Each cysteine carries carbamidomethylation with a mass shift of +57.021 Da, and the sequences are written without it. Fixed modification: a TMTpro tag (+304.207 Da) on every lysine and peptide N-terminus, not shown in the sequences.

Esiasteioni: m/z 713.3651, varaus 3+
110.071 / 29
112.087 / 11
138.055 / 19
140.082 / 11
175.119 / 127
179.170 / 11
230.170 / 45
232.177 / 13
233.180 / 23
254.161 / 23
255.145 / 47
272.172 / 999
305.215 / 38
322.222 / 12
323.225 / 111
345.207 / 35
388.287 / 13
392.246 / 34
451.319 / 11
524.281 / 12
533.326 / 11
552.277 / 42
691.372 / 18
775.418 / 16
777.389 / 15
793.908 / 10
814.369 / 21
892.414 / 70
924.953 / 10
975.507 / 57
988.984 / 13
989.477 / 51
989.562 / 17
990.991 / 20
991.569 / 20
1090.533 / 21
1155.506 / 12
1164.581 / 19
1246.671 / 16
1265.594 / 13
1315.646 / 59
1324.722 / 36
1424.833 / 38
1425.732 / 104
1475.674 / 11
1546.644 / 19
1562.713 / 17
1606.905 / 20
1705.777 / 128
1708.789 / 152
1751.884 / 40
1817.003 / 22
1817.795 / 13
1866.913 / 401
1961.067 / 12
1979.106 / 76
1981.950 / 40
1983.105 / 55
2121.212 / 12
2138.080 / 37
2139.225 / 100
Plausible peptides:
#1 SCPGADKGPASDDPR, firm
Modified residues: only the fixed ones
Elemental formula: C76[13C]14H146N22[15N]4O31S
Mass error: +0.7 ppm
Intensity explained: 58%
Backbone bonds with an ion: 10 of 14
Termini: one end was not made by the enzyme
Fragment ions: y1 +R = 175.12 | y2 +P = 272.17 | y8 = 814.37 | y9 +K = 1246.67 | y13^2 = 793.91 | b1 +S = 392.25 | b2 +C = 552.28 | b5 +PGA = 777.39 | b6 +D = 892.41 | b7 +K = 1324.72 | b8^2 +G = 691.37 | b10^2 +PA = 775.42 | b12 +SD = 1751.88 | b13 +D = 1866.91 | y2-18 = 254.16 | y2-17 = 255.15 | b13-18^2 = 924.95 | a2 = 524.28 | parent = 2138.08 | immonium R-17 = 112.09 | intact tag = 305.22

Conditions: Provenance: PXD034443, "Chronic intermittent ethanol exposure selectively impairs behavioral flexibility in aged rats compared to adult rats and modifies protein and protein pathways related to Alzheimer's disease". Organism of origin: Rattus norvegicus. Sample details: material: hippocampus; time: aged (70 weeks old at start); tmt mix: ethanol gavage and water gavage rats; fraction: 22. Cleavage enzyme: trypsin. Data were collected on Q Exactive HF.